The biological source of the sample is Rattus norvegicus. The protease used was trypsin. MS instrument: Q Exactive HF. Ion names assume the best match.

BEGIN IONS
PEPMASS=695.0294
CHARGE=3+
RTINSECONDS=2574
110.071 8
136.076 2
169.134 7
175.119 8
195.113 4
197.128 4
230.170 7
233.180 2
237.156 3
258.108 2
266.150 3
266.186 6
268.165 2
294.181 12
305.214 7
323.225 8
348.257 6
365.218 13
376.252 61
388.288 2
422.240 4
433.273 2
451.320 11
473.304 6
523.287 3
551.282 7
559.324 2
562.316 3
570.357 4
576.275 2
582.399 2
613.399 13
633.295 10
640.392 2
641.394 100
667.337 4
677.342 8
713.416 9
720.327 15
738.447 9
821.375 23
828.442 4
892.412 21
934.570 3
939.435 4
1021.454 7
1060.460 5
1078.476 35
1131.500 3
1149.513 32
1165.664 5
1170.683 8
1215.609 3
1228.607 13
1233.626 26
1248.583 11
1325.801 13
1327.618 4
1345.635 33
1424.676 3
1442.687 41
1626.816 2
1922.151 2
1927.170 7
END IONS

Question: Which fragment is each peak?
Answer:
* 169.134 = PV-CO internal
* 175.119 = y(1)
* 195.113 = PP internal
* 197.128 = PV internal
* 258.108 = AGE internal
* 266.150 = PPA internal
* 268.165 = PVA internal
* 294.181 = PPV internal
* 305.214 = whole tag
* 348.257 = a(1)
* 365.218 = APPV internal
* 376.252 = b(1)
* 422.240 = PPVAG internal
* 473.304 = b(2)
* 551.282 = PPVAGE internal
* 559.324 = PPAPPV internal
* 570.357 = b(3)
* 576.275 = y(5)
* 613.399 = a(4)
* 633.295 = y(6)
* 641.394 = b(4)
* 720.327 = y(7)
* 738.447 = b(5)
* 821.375 = y(8)
* 892.412 = y(9)
* 934.570 = b(7)
* 1021.454 = y(10)
* 1060.460 = y(11)-H2O
* 1078.476 = y(11)
* 1131.500 = y(12)-H2O
* 1149.513 = y(12)
* 1248.583 = y(13)
* 1327.618 = y(14)-H2O
* 1345.635 = y(14)
* 1424.676 = y(15)-H2O
* 1442.687 = y(15)

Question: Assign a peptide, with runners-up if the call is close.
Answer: (+304.21)-APPAPPVAGEATSGNSAER
Confidence: 0.99
Other candidates: none

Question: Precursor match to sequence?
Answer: From the calculated m/z, 695.0295, an error of -0.1 ppm follows.